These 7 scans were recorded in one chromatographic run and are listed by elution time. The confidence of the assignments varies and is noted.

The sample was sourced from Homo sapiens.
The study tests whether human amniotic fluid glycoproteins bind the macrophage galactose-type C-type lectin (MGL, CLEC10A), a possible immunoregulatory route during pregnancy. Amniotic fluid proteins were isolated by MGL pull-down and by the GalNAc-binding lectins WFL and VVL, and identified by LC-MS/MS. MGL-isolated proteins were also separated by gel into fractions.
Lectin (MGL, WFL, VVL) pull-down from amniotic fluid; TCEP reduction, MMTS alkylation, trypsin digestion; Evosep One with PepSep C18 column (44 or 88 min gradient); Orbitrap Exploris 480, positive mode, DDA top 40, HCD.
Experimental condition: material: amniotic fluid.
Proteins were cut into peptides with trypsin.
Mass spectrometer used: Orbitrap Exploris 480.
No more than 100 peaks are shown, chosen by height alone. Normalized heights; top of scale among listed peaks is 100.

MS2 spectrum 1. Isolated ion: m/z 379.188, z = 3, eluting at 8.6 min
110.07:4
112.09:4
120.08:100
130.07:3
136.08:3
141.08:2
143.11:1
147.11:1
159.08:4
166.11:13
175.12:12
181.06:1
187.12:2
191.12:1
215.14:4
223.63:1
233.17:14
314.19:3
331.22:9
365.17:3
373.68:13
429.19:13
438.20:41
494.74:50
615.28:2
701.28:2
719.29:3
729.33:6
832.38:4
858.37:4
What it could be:
#1 FLENE[+57.0215]DRR, more likely than not
Ions assigned:
175.12	y1
331.22	y2
166.11	y2^2+
223.63	y3^2+
373.68	y5^2+
438.20	y6^2+
494.74	y7^2+
314.19	y2-NH3
615.28	y4-NH3
729.33	y5-NH3
365.17	y5-NH3^2+
858.37	y6-NH3
429.19	y6-H2O^2+
233.17	a2
112.09	imm R-NH3
120.08	imm F

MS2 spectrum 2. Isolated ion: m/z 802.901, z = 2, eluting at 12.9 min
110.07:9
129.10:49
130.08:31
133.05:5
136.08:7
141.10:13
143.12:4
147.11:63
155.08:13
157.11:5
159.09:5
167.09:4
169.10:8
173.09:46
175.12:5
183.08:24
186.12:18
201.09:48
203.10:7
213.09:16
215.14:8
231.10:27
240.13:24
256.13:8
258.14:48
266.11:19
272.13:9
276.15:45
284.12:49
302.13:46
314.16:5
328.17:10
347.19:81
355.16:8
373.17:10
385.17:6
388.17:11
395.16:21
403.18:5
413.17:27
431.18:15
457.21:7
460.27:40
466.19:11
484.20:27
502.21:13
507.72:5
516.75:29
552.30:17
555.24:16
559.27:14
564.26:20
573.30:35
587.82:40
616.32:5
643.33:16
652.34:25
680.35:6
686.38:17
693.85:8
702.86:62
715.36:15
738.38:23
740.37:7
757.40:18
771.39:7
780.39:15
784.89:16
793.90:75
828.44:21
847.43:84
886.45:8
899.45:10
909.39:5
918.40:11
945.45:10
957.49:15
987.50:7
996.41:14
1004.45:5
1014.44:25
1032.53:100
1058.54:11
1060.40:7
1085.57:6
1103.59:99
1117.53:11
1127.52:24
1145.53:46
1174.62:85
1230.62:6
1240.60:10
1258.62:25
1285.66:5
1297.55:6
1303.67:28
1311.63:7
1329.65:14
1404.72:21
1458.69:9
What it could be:
#1 EATEAAK[+57.0215]C[+57.0215]NLLAEK, more likely than not
Ions assigned:
147.11	y1
276.15	y2
347.19	y3
847.43	y7
1103.59	y9
552.30	y9^2+
1174.62	y10
587.82	y10^2+
1303.67	y11
652.34	y11^2+
1404.72	y12
702.86	y12^2+
738.38	y13^2+
201.09	b2
302.13	b3
431.18	b4
502.21	b5
918.40	b8
1145.53	b10
1258.62	b11
1329.65	b12
1458.69	b13
129.10	y1-H2O
258.14	y2-H2O
1085.57	y9-H2O
1285.66	y11-H2O
643.33	y11-H2O^2+
693.85	y12-H2O^2+
183.08	b2-H2O
284.12	b3-H2O
413.17	b4-H2O
484.20	b5-H2O
555.24	b6-H2O
507.72	b9-H2O^2+
1127.52	b10-H2O
564.26	b10-H2O^2+
1240.60	b11-H2O
1311.63	b12-H2O
173.09	a2
403.18	a4
1117.53	a10
1230.62	a11
793.90	p-H2O^2+
203.10	TE-CO internal
231.10	TE internal
373.17	ATEA internal
388.17	C[+57.0215]NL internal

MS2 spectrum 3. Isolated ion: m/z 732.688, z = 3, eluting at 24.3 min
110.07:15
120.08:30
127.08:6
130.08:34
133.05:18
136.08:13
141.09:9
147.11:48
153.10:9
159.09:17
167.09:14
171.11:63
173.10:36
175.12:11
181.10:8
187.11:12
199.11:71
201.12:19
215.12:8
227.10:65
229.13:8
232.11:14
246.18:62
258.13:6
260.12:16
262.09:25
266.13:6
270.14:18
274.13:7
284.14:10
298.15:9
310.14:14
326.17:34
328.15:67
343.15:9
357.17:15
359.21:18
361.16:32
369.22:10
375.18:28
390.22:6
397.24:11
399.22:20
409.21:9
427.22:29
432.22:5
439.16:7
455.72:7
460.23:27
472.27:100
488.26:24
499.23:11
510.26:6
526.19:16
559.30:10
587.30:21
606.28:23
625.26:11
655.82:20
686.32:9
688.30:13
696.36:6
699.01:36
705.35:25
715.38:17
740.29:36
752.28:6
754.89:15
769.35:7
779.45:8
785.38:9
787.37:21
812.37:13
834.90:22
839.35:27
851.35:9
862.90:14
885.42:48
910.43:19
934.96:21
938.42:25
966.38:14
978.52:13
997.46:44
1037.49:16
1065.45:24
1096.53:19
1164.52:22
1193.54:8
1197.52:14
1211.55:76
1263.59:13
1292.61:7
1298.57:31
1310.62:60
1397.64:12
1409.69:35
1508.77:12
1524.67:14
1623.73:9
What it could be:
#1 TPEVTC[+57.0215]VVVDVSH[+57.0215]EDPEVK, about even
#2 TPEVTC[+57.0215]VVVDVSHE[+57.0215]DPEVK, less likely
Positional isomers that this scan does not fully resolve.
Ions assigned, assuming the first:
147.11	y1
246.18	y2
472.27	y4
910.43	y7
455.72	y7^2+
997.46	y8
499.23	y8^2+
1096.53	y9
1211.55	y10
606.28	y10^2+
1310.62	y11
655.82	y11^2+
1409.69	y12
705.35	y12^2+
1508.77	y13
754.89	y13^2+
834.90	y14^2+
885.42	y15^2+
934.96	y16^2+
699.01	y18^3+
328.15	b3
427.22	b4
688.30	b6
787.37	b7
862.90	b15^2+
1193.54	y10-H2O
1292.61	y11-H2O
181.10	b2-H2O
310.14	b3-H2O
409.21	b4-H2O
510.26	b5-H2O
769.35	b7-H2O
171.11	a2
187.11	VS internal
227.10	PE internal
326.17	PEV internal
361.16	VTC[+57.0215] internal
439.16	H[+57.0215]ED internal
526.19	SH[+57.0215]ED internal
686.32	PEVTC[+57.0215]V internal
110.07	imm H

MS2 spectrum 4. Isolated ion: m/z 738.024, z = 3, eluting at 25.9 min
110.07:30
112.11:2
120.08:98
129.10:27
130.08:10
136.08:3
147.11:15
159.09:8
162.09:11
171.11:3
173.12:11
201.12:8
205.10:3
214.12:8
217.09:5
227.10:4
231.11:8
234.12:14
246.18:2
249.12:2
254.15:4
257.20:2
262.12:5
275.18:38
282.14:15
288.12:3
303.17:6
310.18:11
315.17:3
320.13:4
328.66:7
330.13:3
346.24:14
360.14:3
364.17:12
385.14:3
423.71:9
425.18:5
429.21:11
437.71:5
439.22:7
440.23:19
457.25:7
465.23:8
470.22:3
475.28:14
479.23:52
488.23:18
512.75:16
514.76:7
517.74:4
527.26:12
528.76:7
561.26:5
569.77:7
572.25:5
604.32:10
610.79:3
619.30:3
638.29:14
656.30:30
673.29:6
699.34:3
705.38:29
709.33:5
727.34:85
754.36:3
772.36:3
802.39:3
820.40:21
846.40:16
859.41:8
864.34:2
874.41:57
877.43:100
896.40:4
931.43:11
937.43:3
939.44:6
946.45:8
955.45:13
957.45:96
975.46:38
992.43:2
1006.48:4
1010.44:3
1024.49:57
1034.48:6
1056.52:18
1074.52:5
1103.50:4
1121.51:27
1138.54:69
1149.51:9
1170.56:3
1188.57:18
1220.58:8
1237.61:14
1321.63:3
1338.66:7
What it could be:
#1 [+26.0157]-LYHSEAFTVNFGDTEEAKK, highly likely
Ions assigned:
147.11	y1
346.24	y3
705.38	y6
820.40	y7
877.43	y8
439.22	y8^2+
1024.49	y9
512.75	y9^2+
1138.54	y10
569.77	y10^2+
1237.61	y11
619.30	y11^2+
1338.66	y12
955.45	y17^2+
303.17	b2
440.23	b3
527.26	b4
656.30	b5
328.66	b5^2+
727.34	b6
364.17	b6^2+
874.41	b7
437.71	b7^2+
975.46	b8
488.23	b8^2+
1074.52	b9
1188.57	b10
129.10	y1-H2O
257.20	y2-H2O
802.39	y7-H2O
859.41	y8-H2O
1006.48	y9-H2O
1121.51	y10-NH3
561.26	y10-NH3^2+
1220.58	y11-NH3
610.79	y11-NH3^2+
1321.63	y12-NH3
946.45	y17-H2O^2+
638.29	b5-H2O
709.33	b6-H2O
957.45	b8-H2O
479.23	b8-H2O^2+
1056.52	b9-H2O
528.76	b9-H2O^2+
1170.56	b10-H2O
112.11	a1
699.34	a6
201.12	TV internal
205.10	FG internal
214.12	VN internal
234.12	NF-CO internal
249.12	FT internal
262.12	NF internal
288.12	SEA internal
315.17	TVN internal
360.14	TEE internal
425.18	HSEA internal
110.07	imm H
120.08	imm F
136.08	imm Y

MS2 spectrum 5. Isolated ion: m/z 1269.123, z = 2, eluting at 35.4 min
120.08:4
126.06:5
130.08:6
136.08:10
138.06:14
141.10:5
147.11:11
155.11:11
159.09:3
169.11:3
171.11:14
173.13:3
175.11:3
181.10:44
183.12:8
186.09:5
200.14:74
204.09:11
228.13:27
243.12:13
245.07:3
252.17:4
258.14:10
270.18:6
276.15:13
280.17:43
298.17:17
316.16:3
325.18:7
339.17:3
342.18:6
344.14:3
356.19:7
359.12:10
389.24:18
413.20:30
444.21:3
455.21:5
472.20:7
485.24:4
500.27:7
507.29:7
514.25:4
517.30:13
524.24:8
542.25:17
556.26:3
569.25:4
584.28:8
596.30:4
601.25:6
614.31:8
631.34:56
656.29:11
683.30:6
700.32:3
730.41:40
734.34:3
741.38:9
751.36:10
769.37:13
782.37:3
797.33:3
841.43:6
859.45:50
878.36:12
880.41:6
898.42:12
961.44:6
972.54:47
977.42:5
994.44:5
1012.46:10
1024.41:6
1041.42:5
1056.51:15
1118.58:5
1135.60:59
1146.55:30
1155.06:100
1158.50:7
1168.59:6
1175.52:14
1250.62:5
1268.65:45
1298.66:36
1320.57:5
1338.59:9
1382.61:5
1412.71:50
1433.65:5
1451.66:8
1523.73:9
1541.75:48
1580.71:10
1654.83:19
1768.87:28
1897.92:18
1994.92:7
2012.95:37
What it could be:
#1 NIPTVN[+0.9840]ENLENYYLEVNQLEK, almost certain
Ions assigned:
147.11	y1
276.15	y2
389.24	y3
517.30	y4
631.34	y5
730.41	y6
859.45	y7
972.54	y8
1135.60	y9
1298.66	y10
1412.71	y11
1541.75	y12
1654.83	y13
1768.87	y14
1897.92	y15
2012.95	y16
1056.51	y17^2+
228.13	b2
769.37	b7
258.14	y2-H2O
500.27	y4-NH3
614.31	y5-NH3
1118.58	y9-NH3
1523.73	y12-H2O
1994.92	y16-H2O
1146.55	y19-H2O^2+
507.29	b5-H2O
751.36	b7-H2O
200.14	a2
741.38	a7
245.07	N[+0.9840]E internal
280.17	PTV-H2O internal
298.17	PTV internal
342.18	VNQ internal
344.14	VN[+0.9840]E internal
356.19	NQL internal
359.12	N[+0.9840]EN internal
413.20	PTVN[+0.9840] internal
472.20	N[+0.9840]ENL internal
485.24	NQLE internal
542.25	PTVN[+0.9840]E internal
656.29	PTVN[+0.9840]EN internal
136.08	imm Y

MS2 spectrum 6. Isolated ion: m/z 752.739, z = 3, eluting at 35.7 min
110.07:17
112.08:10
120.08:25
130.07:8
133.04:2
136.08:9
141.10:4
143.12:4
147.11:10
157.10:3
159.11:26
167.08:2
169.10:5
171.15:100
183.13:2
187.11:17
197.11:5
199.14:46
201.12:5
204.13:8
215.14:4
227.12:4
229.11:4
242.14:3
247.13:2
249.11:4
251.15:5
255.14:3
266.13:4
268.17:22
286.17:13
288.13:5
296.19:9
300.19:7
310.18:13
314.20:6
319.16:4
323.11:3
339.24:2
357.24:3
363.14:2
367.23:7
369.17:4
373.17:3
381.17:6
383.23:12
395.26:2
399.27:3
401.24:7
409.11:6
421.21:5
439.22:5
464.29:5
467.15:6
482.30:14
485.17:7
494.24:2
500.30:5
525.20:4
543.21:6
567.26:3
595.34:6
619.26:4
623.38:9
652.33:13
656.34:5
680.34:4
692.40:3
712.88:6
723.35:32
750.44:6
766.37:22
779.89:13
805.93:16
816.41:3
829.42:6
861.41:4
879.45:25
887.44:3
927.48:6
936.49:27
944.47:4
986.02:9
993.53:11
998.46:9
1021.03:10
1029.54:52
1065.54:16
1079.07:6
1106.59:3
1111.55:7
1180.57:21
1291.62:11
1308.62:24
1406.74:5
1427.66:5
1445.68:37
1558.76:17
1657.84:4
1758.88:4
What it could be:
#1 VVSVLTVLHQDWLNGK[+27.9949]EYK, highly likely
Ions assigned:
147.11	y1
310.18	y2
439.22	y3
652.33	y5
766.37	y6
1065.54	y8
1180.57	y9
1308.62	y10
1445.68	y11
723.35	y11^2+
1558.76	y12
779.89	y12^2+
1657.84	y13
829.42	y13^2+
1758.88	y14
936.49	y15^2+
986.02	y16^2+
1029.54	y17^2+
1079.07	y18^2+
199.14	b2
286.17	b3
421.21	y3-H2O
1427.66	y11-H2O
927.48	y15-H2O^2+
1021.03	y17-NH3^2+
268.17	b3-H2O
367.23	b4-H2O
171.15	a2
215.14	LT internal
251.15	LH internal
300.19	SVL internal
401.24	SVLT internal
494.24	LHQD internal
110.07	imm H
136.08	imm Y

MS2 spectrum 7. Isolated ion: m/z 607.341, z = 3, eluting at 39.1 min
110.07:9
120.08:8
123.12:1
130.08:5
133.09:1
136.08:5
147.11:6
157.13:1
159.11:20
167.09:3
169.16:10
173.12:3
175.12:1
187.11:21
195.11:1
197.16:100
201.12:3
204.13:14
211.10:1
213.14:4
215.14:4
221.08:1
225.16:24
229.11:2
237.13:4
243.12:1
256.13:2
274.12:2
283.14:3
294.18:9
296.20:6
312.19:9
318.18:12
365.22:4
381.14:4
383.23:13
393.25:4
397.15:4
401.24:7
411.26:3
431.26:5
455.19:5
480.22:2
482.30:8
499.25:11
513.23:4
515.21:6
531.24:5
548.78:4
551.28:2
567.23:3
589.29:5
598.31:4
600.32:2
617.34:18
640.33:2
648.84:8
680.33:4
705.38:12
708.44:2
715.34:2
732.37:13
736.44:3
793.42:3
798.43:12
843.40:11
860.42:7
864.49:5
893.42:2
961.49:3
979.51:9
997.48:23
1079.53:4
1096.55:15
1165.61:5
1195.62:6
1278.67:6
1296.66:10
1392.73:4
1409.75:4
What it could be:
#1 [+26.0157]-VVSVLTVVHQDWLNGK, more likely than not
Ions assigned:
147.11	y1
204.13	y2
318.18	y3
431.26	y4
617.34	y5
732.37	y6
860.42	y7
997.48	y8
499.25	y8^2+
1096.55	y9
548.78	y9^2+
1195.62	y10
598.31	y10^2+
1296.66	y11
648.84	y11^2+
1409.75	y12
705.38	y12^2+
798.43	y14^2+
225.16	b2
312.19	b3
411.26	b4
187.11	y2-NH3
600.32	y5-NH3
715.34	y6-NH3
843.40	y7-NH3
1079.53	y9-NH3
1278.67	y11-H2O
640.33	y11-NH3^2+
1392.73	y12-NH3
294.18	b3-H2O
393.25	b4-H2O
197.16	a2
201.12	TV internal
215.14	LT internal
237.13	VH internal
401.24	SVLT internal
480.22	VHQD internal
567.23	HQDW internal
110.07	imm H